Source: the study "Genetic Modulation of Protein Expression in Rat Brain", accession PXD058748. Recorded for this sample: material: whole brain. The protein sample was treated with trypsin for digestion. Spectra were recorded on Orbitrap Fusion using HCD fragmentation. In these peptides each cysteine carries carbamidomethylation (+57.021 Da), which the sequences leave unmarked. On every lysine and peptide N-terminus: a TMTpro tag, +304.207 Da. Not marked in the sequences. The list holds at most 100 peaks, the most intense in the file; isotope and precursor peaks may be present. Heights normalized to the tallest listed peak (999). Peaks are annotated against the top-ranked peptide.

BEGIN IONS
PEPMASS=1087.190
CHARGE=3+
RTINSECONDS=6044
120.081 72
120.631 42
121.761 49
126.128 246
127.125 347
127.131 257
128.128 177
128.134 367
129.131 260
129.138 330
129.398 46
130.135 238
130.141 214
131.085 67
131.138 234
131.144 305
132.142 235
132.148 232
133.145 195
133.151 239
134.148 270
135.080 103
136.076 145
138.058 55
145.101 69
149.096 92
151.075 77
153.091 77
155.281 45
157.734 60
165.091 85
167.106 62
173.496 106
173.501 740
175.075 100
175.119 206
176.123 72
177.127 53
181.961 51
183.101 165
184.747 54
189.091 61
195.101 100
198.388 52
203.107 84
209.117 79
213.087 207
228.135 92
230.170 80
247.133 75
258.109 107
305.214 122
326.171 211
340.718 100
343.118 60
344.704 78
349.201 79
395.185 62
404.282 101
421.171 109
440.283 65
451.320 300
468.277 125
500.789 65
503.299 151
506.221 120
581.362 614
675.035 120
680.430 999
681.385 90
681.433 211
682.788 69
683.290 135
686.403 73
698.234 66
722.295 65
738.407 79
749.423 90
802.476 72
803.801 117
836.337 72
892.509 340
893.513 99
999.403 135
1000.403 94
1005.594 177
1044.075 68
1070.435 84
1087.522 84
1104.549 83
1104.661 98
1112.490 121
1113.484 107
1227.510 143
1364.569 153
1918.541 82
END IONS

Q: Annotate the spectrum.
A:
y1 175.12
y4 506.22
y6 722.30
y7 836.34
y8 999.40
y9 1112.49
y10 1227.51
y11 1364.57
y11^2+ 682.79
b1 468.28
b2 581.36
b3 680.43
b5 892.51
b6 1005.59
b7 1104.66
a1 440.28
internal PDL 326.17
internal QEY 421.17
imm. Y 136.08
intact tag 305.21
reporter ion 126.13
reporter ion 127.13
reporter ion 127.13
reporter ion 128.13
reporter ion 128.13
reporter ion 129.13
reporter ion 129.14
reporter ion 130.14
reporter ion 130.14
reporter ion 131.14
reporter ion 131.14
reporter ion 132.14
reporter ion 132.15
reporter ion 133.15
reporter ion 133.15
reporter ion 134.15
b3 isotope 681.43
b5 isotope 893.51
y8 isotope 1000.40
y9 isotope 1113.48

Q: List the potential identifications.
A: YLVPDLVQEYIEEHDLYNSESEDR [0.99]

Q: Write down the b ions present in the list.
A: b1, b2, b3, b5, b6 and b7.

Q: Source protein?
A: Nicotinamide-nucleotide adenylyltransferase (Nmnat1, A0A8I6ANE3), residues 297 to 320; number of other genes with the same peptide: 1.